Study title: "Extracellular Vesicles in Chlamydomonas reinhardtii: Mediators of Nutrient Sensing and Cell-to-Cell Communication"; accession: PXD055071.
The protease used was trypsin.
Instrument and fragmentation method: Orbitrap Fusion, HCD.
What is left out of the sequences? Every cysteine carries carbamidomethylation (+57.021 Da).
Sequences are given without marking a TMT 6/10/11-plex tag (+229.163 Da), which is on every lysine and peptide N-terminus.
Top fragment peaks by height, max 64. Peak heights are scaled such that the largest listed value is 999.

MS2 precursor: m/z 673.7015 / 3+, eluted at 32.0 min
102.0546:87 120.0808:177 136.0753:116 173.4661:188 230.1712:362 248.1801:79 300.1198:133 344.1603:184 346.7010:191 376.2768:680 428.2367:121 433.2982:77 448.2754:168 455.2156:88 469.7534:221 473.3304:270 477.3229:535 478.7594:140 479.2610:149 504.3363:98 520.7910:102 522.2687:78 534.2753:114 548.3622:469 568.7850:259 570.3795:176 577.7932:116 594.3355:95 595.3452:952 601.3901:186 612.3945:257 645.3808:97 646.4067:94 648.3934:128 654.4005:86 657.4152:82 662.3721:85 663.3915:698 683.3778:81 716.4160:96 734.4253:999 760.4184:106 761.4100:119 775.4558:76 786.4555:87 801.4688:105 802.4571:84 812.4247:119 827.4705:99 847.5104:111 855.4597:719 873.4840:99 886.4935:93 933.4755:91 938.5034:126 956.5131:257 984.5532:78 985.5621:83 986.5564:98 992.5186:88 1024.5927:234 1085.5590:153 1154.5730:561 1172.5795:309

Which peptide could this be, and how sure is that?
AFFPYTESIADATK (99%)

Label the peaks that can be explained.
y_1 at 376.2768; y_2 at 477.3229; y_3 at 548.3622; y_4 at 663.3915; y_5 at 734.4253; y_6 at 847.5104; b_2 at 448.2754; b_3 at 595.3452; b_5 at 855.4597; b_6 at 956.5131; b_7 at 1085.5590; b_8 at 1172.5795; y_4-H2O at 645.3808; y_5-H2O at 716.4160; b_6-H2O at 938.5034; b_8-H2O at 1154.5730; a_5 at 827.4705; imm(E) at 102.0546; imm(F) at 120.0808; imm(Y) at 136.0753; tag ion at 230.1712

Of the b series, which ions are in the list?
b2, b3, b5, b6, b7 and b8.